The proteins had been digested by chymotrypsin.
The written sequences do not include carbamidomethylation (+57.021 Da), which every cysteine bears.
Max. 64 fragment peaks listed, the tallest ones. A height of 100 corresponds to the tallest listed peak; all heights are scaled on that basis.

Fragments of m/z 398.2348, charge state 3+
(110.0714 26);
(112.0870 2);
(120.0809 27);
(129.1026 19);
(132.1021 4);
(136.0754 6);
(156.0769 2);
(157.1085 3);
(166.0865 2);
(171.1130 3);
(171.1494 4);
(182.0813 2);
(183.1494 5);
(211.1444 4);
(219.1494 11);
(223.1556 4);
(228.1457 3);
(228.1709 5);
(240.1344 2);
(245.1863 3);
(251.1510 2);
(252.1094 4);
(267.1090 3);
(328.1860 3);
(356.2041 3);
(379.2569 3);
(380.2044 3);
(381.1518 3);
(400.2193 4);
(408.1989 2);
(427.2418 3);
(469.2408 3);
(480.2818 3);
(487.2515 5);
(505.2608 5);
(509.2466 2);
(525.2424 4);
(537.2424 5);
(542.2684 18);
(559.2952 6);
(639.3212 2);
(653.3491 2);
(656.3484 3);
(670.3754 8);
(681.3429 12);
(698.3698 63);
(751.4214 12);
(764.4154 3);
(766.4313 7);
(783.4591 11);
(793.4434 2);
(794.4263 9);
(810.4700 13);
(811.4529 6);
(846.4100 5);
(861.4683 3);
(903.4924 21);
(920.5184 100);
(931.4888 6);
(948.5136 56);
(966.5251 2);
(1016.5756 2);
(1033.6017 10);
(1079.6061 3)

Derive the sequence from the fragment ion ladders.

Neutral precursor mass: 1191.683 Da, from m/z 398.2348 at charge 3+.

The b ladder begins at 1.007 (a proton) and is read from the N-terminus:
b2 228.1457: +227.1384 = a gap that may be A + R, or L/I + N, or Q + V (this step gives no order)
b3 356.2041: +128.0584 = Q
b4 427.2418: +71.0377 = A
b5 542.2684: +115.0266 = D
b6 698.3698: +156.1014 = R
b7 811.4529: +113.0831 = L/I
b8 948.5136: +137.0607 = H
Spacing between the final b ion and MH+ minus water: 226.17 = maybe L/I + L/I

Putting the steps together: <gap 227.1384>QADRLH<gap 226.17>. This is not a full sequence. I and L are not distinguished.

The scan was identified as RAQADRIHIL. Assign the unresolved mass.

The gap of 227.1384 is RA, calculated 227.138.
The gap of 226.17 is IL, calculated 226.168.
Peptide mass: 1191.684 Da (calculated).

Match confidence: very strong
Ion assignments:
110.0714  imm(H)
112.0870  imm(R-NH3)
132.1021  y1
228.1457  b2
245.1863  y2
356.2041  b3
427.2418  b4
525.2424  b5-NH3
542.2684  b5
670.3754  a6
681.3429  b6-NH3
698.3698  b6
783.4591  a7
793.4434  b7-H2O
794.4263  b7-NH3
811.4529  b7
920.5184  a8
931.4888  b8-NH3
948.5136  b8